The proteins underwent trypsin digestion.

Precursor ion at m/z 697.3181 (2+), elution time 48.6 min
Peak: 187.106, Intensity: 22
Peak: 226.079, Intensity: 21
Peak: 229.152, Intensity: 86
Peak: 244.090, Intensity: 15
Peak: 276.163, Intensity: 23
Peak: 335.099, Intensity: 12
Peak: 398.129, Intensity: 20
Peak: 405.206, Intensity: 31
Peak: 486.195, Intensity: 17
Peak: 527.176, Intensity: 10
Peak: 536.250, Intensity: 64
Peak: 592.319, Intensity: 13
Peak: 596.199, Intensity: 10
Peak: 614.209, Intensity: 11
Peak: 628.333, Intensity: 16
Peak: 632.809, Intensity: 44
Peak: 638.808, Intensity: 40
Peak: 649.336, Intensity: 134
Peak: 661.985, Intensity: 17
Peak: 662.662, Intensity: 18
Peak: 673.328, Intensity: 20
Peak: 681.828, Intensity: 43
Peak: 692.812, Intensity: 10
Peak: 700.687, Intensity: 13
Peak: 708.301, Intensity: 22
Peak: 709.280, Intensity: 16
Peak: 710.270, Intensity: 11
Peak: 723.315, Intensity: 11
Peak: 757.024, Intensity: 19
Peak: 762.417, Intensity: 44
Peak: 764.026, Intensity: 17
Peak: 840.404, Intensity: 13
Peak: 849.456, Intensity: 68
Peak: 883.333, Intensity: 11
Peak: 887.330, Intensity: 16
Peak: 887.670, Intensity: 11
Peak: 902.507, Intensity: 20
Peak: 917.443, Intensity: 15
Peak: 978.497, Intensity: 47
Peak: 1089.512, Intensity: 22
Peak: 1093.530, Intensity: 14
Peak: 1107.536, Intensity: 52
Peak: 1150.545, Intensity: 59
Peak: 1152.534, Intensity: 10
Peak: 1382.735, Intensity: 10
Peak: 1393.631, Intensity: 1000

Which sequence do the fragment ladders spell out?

Precursor: m/z 697.3181; charge: 2+; neutral mass: 1392.622 Da.

From the C-terminus, the y series, with water plus one proton (19.018) as its origin:
y2 276.163: +257.145 = a gap, perhaps E + K, or R + T
y3 405.206: +129.043 = E
y4 536.250: +131.044 = M
y5 649.336: +113.086 = L/I
y6 762.417: +113.081 = L/I
y7 849.456: +87.039 = S
y8 978.497: +129.041 = E
y9 1093.530: +115.033 = D
y10 1150.545: +57.015 = G
Remainder from the last y ion to MH+: 243.08 = a gap, perhaps D + Q, or E + N, or G + W

These steps get as far as [243.08]GDESLLME[257.145], leaving the gaps open. L = Leu or Ile.

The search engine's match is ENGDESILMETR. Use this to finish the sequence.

EN accounts for the 243.08 gap (calc. 243.086).
TR accounts for the 257.145 gap (calc. 257.149).
Calculated mass 1392.619 Da; observed 1392.622 Da.

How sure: almost certain
Assignments: b2-H2O = 226.079, b2 = 244.090, y2 = 276.163, b4-H2O = 398.129, y3 = 405.206, b5-H2O = 527.176, y4 = 536.250, b6-H2O = 614.209, y5 = 649.336, y6 = 762.417, y7 = 849.456, y8 = 978.497, y9 = 1093.530, y10 = 1150.545, p = 1393.631